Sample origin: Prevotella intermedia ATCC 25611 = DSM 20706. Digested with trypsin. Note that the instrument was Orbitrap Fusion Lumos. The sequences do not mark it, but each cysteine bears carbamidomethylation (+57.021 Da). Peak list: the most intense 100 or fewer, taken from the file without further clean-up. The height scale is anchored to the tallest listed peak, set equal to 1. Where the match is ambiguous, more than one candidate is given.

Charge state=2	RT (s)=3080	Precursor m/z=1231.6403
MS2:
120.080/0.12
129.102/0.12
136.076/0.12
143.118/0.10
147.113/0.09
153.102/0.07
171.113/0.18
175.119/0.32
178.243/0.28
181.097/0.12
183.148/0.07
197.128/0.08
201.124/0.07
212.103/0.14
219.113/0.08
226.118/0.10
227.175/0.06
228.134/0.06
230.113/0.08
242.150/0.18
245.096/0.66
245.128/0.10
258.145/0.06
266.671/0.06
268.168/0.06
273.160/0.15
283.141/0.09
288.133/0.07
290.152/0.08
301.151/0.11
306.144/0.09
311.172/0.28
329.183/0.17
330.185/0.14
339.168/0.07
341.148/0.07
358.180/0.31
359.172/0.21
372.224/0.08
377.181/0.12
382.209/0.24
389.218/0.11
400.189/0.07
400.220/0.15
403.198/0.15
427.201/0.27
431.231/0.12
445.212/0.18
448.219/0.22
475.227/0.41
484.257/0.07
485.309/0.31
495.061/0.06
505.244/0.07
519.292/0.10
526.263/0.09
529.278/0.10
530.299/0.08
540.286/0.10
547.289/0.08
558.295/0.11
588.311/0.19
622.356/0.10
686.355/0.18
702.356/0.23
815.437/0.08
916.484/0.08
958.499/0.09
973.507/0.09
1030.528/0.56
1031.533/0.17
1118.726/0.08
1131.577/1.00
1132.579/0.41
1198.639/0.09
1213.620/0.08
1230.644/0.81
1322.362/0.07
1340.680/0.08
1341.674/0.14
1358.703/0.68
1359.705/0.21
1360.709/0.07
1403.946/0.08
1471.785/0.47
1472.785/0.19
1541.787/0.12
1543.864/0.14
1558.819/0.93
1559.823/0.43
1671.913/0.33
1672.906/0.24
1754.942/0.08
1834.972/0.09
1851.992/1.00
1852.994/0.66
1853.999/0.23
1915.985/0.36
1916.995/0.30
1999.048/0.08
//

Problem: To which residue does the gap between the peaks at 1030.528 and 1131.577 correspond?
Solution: The spacing of 101.049 matches threonine (T), whose residue mass is 101.048.

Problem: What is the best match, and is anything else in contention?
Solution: AVASAFPM[Oxidation]ISLQVTGGTLNIGNER
Confidence in the match: 99%

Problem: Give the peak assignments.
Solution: 120.08 [immonium F] | 143.12 [a2] | 153.10 [b2-H2O] | 171.11 [b2] | 175.12 [y1] | 201.12 [internal-IS] | 212.10 [internal-ASA-H2O] | 219.11 [internal-AF] | 228.13 [internal-QV] | 230.11 [internal-ASA] | 242.15 [b3] | 245.10 [internal-PM[Oxidation]] | 245.13 [internal-FP] | 258.15 [internal-VAS] | 288.13 [internal-SAF-H2O] | 306.14 [internal-SAF] | 311.17 [b4-H2O] | 329.18 [b4] | 358.18 [internal-PM[Oxidation]I] | 372.22 [a5] | 377.18 [internal-ASAF] | 382.21 [b5-H2O] | 400.22 [b5] | 403.20 [internal-SAFP] | 445.21 [internal-PM[Oxidation]IS] | 475.23 [y4] | 519.29 [a6] | 529.28 [b6-H2O] | 547.29 [b6] | 558.30 [internal-PM[Oxidation]ISL] | 588.31 [y5] | 686.36 [internal-PM[Oxidation]ISLQ] | 702.36 [y6] | 815.44 [y7] | 916.48 [y8] | 958.50 [y18(2+)] | 973.51 [y9] | 1030.53 [y10] | 1031.53 [y10 isotope] | 1131.58 [y11] | 1132.58 [y11 isotope] | 1213.62 [y12-NH3] | 1340.68 [y13-H2O] | 1341.67 [y13-NH3] | 1358.70 [y13] | 1359.71 [y13 isotope] | 1360.71 [y13 2nd isotope] | 1471.79 [y14] | 1472.79 [y14 isotope] | 1541.79 [y15-NH3] | 1558.82 [y15] | 1559.82 [y15 isotope] | 1671.91 [y16] | 1672.91 [y16 isotope] | 1754.94 [y17-CH4SO] | 1851.99 [y18-CH4SO] | 1852.99 [y18-CH4SO isotope] | 1854.00 [y18-CH4SO 2nd isotope] | 1915.99 [y18] | 1917.00 [y18 isotope]

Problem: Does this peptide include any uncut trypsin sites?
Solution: Zero.

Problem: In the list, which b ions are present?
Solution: b2, b3, b4, b5 and b6.

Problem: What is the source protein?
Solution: Cell envelope biogenesis protein OmpA (CTM62_09110, A0A2D3L8F9), residues 442 to 465 (other genes whose proteins hold it: 12).